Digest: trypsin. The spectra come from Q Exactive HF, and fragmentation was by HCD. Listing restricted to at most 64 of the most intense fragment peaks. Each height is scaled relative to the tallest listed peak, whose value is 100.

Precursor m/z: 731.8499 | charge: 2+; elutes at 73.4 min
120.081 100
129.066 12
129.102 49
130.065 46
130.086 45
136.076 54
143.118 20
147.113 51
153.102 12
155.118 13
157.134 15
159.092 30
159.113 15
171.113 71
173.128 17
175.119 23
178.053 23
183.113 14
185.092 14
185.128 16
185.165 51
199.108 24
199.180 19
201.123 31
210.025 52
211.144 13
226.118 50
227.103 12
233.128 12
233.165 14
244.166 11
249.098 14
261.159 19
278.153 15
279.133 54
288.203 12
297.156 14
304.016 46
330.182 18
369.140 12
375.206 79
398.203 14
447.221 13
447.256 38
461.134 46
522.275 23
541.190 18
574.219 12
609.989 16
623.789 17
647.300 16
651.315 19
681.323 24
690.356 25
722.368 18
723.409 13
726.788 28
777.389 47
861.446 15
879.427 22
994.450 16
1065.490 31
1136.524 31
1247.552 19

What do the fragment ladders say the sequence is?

Neutral precursor mass: 1461.685 Da, from m/z 731.8499 at charge 2+.

Here is the y series, read from the C-terminus and starting from water plus a proton (19.018):
y1 147.113: +128.095 = K
y2 278.153: +131.040 = M
y3 375.206: +97.053 = P
y4 522.275: +147.069 = F
y5 651.315: +129.040 = E
y7 879.427: +228.112 = maybe D + L/I, or E + V, or M + P; order not shown
y8 994.450: +115.023 = D
y9 1065.490: +71.040 = A
y10 1136.524: +71.034 = A
Intact peptide (MH+) less the final y ion: 326.17 = an unread stretch

b ions: N-terminus first, starting mass one proton (1.007):
b2 199.108: +198.101 = maybe P + T; order not shown
b4 398.203: +199.095 = maybe A + Q; order not shown

b 199.108 plus y 1136.524 differs from the neutral mass plus two protons by 128.07 = Q

What the steps support is {198.101}QAAD{228.112}EFPMK; they leave the rest open.

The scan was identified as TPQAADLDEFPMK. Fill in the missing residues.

TP accounts for the 198.101 gap (calc. 198.100).
LD accounts for the 228.112 gap (calc. 228.111).
Its calculated mass is 1461.681 Da, and the precursor gives 1461.685.

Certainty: 0.99
Explained peaks: imm(F) (120.08) | y1-18 (129.10) | y1-17 (130.09) | y1 (147.11) | a2 (171.11) | b2 (199.11) | y2 (278.15) | int PQA (297.16) | y3 (375.21) | b4 (398.20) | y4 (522.28) | y11-18^2+ (623.79) | y5 (651.32) | y12^2+ (681.32) | y7 (879.43) | y8 (994.45) | y9 (1065.49) | y10 (1136.52) | y11-17 (1247.55)